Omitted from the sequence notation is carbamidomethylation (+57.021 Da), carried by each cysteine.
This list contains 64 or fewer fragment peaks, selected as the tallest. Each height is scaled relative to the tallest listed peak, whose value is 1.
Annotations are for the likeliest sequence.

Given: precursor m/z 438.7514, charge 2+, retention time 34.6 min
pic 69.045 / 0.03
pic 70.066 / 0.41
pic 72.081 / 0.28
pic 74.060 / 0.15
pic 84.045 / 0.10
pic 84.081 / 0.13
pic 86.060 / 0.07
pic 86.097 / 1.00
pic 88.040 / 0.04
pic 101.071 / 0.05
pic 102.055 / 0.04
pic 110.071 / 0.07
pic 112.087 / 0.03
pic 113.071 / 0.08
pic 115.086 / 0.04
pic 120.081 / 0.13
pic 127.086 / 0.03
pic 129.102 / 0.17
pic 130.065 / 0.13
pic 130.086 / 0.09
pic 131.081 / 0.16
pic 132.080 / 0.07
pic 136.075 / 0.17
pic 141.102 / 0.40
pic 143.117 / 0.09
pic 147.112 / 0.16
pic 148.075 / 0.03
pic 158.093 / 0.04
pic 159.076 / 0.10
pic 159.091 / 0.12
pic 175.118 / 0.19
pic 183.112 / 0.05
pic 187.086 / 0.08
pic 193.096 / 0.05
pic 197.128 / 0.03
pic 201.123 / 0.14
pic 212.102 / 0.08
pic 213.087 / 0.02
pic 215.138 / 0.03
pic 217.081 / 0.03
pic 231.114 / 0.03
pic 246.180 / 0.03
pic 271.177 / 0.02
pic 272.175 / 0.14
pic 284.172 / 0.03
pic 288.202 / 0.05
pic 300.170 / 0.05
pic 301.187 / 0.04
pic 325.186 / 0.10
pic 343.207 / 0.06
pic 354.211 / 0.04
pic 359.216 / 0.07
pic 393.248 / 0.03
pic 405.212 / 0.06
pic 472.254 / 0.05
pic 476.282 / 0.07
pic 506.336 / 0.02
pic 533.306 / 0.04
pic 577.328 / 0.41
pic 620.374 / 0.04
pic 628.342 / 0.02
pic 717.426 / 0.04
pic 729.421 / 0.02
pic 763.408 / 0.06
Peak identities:
- 175.118: y_1 +R
- 288.202: y_2 +L
- 476.282: y_4 +ST
- 577.328: y_5 +T
- 763.408: y_6 +W
- 300.170: b_2 +LW
- 158.093: y_1-NH3
- 271.177: y_2-NH3
- 272.175: a_2
- 74.060: T immonium
- 86.097: L/I immonium
- 112.087: R-NH3 immonium
- 159.091: W immonium
Proposed peptide: LWTSTLR
Confidence: 98%
Also possible: none found
Monoisotopic mass: 875.4865 Da | Explained intensity: 35% | Backbone bonds with an ion: 5 of 6 | Order taken from the database: S4-T5

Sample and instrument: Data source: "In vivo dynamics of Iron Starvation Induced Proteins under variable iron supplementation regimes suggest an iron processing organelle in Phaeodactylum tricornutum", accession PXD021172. The analysed material came from Phaeodactylum tricornutum. The study follows the in vivo localisation of fluorescently tagged iron starvation induced proteins in the diatom Phaeodactylum tricornutum under different iron sources and iron status. A global proteomic analysis compared iron-deficient cells with iron-deficient cells exposed to the siderophore-analogue gallium-desferrichrome (Ga(III)-DFCH) to identify cellular responses to siderophores. Proteins were digested with trypsin. The measurements were made on Q Exactive Plus.